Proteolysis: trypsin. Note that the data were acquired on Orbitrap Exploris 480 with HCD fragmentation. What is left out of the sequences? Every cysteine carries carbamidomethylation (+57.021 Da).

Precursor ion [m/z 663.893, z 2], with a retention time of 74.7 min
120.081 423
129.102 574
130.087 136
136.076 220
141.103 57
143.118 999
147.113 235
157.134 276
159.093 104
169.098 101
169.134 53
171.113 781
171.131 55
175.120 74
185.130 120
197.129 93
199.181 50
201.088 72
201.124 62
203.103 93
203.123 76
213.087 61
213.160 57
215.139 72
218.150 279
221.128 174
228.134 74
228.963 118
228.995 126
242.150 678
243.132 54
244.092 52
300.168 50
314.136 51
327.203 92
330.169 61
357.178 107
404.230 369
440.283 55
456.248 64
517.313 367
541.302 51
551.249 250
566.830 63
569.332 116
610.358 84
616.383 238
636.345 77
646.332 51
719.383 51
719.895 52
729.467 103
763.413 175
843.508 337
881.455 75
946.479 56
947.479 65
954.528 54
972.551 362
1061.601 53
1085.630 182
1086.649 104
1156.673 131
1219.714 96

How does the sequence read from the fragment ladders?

The precursor sits at m/z 663.893 with charge 2+, so the neutral mass is 1325.771 Da.

y series, C-terminal residue first, counted from water plus a proton (19.018):
y1 147.113: +128.095 = K
y2 218.150: +71.037 = A
y3 404.230: +186.080 = W
y4 517.313: +113.083 = L/I
y5 616.383: +99.070 = V
y6 729.467: +113.084 = L/I
y7 843.508: +114.041 = N
y8 972.551: +129.043 = E
y9 1085.630: +113.079 = L/I
y10 1156.673: +71.043 = A
Gap between the last y ion and the whole peptide (MH+): 170.11 = possibly A + V, or G + L/I (order not shown)

b ions read from the N-terminal end; the starting point is a proton (1.007):
b2 171.113: +170.106 = possibly A + V, or G + L/I (order not shown)
b3 242.150: +71.037 = A

These steps get as far as {170.106}ALENLVLWAK, leaving the gaps open. I and L are not distinguished.

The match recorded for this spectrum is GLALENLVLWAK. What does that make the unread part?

GL weighs 170.106, for the gap of 170.106.
The peptide's calculated mass is 1325.771 Da.

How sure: 0.99
Annotated peaks: 129.102 (y1-H2O), 130.087 (y1-NH3), 143.118 (a2), 147.113 (y1), 157.134 (internal LA-CO), 159.093 (Imm-W), 171.113 (b2), 185.130 (internal LA), 201.124 (y2-NH3), 213.160 (internal LV), 215.139 (internal LE-CO), 218.150 (y2), 228.134 (internal NL), 242.150 (b3), 243.132 (internal LE), 244.092 (internal EN), 300.168 (internal LW), 327.203 (internal NLV), 357.178 (internal LEN), 404.230 (y3), 456.248 (internal ENLV), 517.313 (y4), 616.383 (y5), 729.467 (y6), 843.508 (y7), 972.551 (y8), 1085.630 (y9), 1156.673 (y10)